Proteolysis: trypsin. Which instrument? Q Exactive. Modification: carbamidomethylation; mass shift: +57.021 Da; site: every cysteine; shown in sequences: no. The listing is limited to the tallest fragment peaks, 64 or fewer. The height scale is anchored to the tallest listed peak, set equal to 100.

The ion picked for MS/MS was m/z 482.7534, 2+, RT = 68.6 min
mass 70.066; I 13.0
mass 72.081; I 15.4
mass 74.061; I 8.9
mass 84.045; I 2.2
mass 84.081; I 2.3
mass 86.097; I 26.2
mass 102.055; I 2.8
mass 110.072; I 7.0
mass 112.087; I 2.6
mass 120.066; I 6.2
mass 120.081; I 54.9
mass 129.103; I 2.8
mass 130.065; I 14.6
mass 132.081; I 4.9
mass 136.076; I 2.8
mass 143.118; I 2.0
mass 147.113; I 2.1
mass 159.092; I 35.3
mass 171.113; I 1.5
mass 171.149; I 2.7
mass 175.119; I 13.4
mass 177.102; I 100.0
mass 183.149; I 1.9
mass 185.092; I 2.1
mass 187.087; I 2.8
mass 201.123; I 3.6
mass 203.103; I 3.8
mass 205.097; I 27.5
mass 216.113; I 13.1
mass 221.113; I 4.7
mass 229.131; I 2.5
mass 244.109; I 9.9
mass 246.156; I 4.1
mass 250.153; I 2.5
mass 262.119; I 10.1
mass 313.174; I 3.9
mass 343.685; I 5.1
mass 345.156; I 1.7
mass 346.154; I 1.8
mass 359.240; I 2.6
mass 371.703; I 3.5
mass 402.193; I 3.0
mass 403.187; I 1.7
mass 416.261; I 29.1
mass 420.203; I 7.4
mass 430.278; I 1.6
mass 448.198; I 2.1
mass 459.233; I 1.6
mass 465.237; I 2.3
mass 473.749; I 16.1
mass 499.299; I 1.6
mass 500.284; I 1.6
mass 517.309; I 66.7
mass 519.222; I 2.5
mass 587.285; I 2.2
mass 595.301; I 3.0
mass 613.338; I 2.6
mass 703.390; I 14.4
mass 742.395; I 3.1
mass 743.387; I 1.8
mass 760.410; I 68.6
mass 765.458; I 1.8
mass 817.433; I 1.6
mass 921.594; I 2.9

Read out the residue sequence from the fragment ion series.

Precursor m/z = 482.7534, charge = 2+, neutral mass = 963.492 Da.

For the y series, read from the C-terminus and start from water plus a proton (19.018):
y1 175.119: +156.101 = R
y2 246.156: +71.037 = A
y3 359.240: +113.084 = L/I
y4 416.261: +57.021 = G
y5 517.309: +101.048 = T
y6 703.390: +186.081 = W
y7 760.410: +57.020 = G
The whole peptide (MH+) lies 204.09 above the last y ion, matching perhaps F + G (order unknown)

Stepping through the b ions from the N-terminus, beginning from a proton (1.007):
b2 205.097: +204.090 = perhaps F + G (order unknown)
b3 262.119: +57.022 = G
b4 448.198: +186.079 = W

Combined: <gap 204.090>GWTGLAR. These steps give only the mass of each gap. Any L could be I.

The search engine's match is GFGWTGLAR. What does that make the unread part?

GF weighs 204.090, for the gap of 204.090.
The whole peptide comes to 963.493 Da, against 963.492 measured.

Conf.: 99%
Marked peaks: 177.10: a(2); 760.41: y(7); 517.31: y(5); 120.08: immonium F; 159.09: immonium W; 416.26: y(4); 205.10: b(2); 86.10: immonium L/I; 473.75: parent-H2O 2+; 703.39: y(6); 175.12: y(1); 262.12: b(3); 244.11: b(3)-H2O; 74.06: immonium T; 420.20: a(4); 343.69: y(6)-NH3 2+; 246.16: y(2); 371.70: y(7)-H2O 2+; 742.40: y(7)-H2O; 187.09: b(2)-H2O; 112.09: immonium R-NH3; 359.24: y(3); 250.15: y(5)-H2O 2+; 229.13: y(2)-NH3; 448.20: b(4); 143.12: internal GL-CO; 743.39: y(7)-NH3; 345.16: internal GWT; 499.30: y(5)-H2O; 500.28: y(5)-NH3; 171.11: internal GL